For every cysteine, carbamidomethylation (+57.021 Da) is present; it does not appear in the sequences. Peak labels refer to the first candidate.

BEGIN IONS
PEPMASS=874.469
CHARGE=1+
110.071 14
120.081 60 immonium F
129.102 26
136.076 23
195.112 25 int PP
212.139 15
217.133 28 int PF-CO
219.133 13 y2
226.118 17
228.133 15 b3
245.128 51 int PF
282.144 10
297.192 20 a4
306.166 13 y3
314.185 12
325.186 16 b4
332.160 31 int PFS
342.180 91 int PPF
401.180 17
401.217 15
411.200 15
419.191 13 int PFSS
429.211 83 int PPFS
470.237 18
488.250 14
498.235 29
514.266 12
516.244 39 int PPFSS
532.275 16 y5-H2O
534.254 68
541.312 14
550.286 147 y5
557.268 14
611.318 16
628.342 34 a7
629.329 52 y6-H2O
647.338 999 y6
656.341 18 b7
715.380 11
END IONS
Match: AGVPPFSSL [almost certain, 99%]
Chemical formula: C41H63N9O12 | Cleavages seen: 4 of 8 | From protein: B-cell CLL/lymphoma 9-like protein (BCL9L, Q86UU0) | Residues: 99-107 | Measured neutral mass: 873.462 Da

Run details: Recorded for this sample: organism: Homo sapiens infected with Mycobacterium bovis BCG; strain: THP-1; material: macrophage-like cells (PMA-differentiated); treatment: infection with BCG-GFP; extract: HLA class I-bound peptides (W6/32 immunoprecipitation); fraction: pooled odd HPLC fractions. Note that the peptides were measured with no protease digestion. The mass spectrometer used for acquisition was Orbitrap Fusion Lumos.